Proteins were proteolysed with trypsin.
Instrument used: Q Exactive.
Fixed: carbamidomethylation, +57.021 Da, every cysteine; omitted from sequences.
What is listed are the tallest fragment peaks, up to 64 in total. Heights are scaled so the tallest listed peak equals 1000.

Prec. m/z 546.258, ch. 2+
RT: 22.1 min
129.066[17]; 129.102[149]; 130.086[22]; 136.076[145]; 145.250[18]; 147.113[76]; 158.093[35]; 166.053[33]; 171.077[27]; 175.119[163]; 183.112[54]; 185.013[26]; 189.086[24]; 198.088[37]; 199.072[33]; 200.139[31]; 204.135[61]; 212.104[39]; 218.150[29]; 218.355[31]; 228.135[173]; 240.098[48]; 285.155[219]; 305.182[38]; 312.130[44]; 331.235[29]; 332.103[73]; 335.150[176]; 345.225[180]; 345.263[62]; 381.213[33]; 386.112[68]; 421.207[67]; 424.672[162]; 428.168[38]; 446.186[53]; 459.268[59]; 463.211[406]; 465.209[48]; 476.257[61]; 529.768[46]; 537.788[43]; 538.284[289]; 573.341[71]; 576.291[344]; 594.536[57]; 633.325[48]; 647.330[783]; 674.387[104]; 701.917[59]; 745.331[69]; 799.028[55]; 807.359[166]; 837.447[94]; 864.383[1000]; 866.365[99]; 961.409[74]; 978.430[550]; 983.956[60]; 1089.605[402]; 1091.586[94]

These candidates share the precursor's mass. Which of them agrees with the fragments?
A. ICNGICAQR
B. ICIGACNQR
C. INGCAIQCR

The answer is INGCAIQCR, option C.

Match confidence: near certain
Assigned peaks:
158.093  y1-NH3+
175.119  y1+
200.139  a2+
228.135  b2+
285.155  b3+
332.103  int(NGC)
335.150  y2+
446.186  y3-NH3+
463.211  y3+
576.291  y4+
647.330  y5+
807.359  y6+
864.383  y7+
961.409  y8-NH3+
978.430  y8+